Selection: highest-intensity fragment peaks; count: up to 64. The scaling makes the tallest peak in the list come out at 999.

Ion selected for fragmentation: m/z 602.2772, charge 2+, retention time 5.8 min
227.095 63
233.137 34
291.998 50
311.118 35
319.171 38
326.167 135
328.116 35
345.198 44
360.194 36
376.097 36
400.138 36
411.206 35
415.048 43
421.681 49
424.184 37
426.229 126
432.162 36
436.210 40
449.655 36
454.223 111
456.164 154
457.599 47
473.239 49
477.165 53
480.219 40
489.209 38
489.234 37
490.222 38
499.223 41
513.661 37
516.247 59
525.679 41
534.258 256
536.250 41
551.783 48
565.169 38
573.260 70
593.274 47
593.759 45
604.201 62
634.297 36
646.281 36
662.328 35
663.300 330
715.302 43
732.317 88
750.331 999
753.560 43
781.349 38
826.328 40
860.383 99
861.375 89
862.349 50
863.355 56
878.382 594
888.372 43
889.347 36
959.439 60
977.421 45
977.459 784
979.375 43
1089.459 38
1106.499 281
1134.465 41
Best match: PEVQSEQSSGR
P(correct): 99%
Lower-ranked matches: none found
Calculated mass: 1202.5527 Da; Precursor error: -10.7 ppm; Cleavages seen: 7 of 10; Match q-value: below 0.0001; Measured neutral mass: 1202.540 Da; Peptide ends: one end was not made by the enzyme; Order taken from the database: Q7-S8, S9-R11
Ions assigned: y3 = 319.171, b3 = 326.167, a4 = 426.229, b4-H2O = 436.210, b4 = 454.223, y9-H2O²⁺ = 480.219, y9²⁺ = 489.234, y5-H2O = 516.247, y5 = 534.258, p-H2O²⁺ = 593.274, p-NH3²⁺ = 593.759, y6-NH3 = 646.281, y6 = 663.300, y7-H2O = 732.317, y7 = 750.331, y8-H2O = 860.383, y8-NH3 = 861.375, y8 = 878.382, y9-H2O = 959.439, y9 = 977.459, y10-NH3 = 1089.459, y10 = 1106.499

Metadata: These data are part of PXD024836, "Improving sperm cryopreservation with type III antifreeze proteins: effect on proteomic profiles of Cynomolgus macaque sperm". Sample details: organism: Macaca fascicularis; material: sperm. Proteolysis was carried out with trypsin. Analysis was carried out on timsTOF Pro.